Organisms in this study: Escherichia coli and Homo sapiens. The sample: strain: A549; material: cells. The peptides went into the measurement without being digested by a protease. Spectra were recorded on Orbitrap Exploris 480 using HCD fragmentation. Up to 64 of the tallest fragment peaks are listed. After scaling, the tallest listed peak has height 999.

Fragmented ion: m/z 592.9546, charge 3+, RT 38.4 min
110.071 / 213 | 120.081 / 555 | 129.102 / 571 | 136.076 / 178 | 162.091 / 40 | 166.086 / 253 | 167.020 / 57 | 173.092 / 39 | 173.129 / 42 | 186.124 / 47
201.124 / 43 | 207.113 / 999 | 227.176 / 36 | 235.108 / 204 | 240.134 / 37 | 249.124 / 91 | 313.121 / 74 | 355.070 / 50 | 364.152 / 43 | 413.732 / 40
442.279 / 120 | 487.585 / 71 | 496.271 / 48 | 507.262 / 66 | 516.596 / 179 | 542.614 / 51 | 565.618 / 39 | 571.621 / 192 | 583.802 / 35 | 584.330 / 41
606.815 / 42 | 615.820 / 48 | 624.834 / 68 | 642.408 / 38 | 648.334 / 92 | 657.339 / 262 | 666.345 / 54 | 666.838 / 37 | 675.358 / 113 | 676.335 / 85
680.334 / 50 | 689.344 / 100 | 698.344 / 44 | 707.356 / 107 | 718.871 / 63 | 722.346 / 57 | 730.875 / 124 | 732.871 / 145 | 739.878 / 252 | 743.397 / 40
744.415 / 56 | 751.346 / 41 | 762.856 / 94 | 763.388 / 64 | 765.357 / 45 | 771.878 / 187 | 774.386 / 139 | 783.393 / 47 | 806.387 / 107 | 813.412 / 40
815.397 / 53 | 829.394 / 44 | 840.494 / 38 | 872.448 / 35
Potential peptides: {"SFETKESRKEELM(ox)F": "probable, 90%"}
Modifications: oxidation on M13
Formula: C77H121N19O27S
Theoretical neutral mass: 1775.8400 Da
Precursor error: +1.1 ppm
Share of listed intensity explained: 48%
Backbone bonds with an ion: 5 of 13
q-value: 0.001
Order not shown by the fragments: S1-F2, T4-E11
Peak annotations: [(166.086, "y1"), (313.121, "y2"), (707.356, "y11++"), (771.878, "y12++"), (235.108, "b2"), (364.152, "b3"), (676.335, "b11++"), (732.871, "b12++"), (806.387, "b13++"), (249.124, "y2-CH4SO"), (675.358, "y11-CH4SO++"), (698.344, "y11-H2O++"), (739.878, "y12-CH4SO++"), (207.113, "a2"), (571.621, "precursor-CH4SO+++"), (120.081, "imm F")]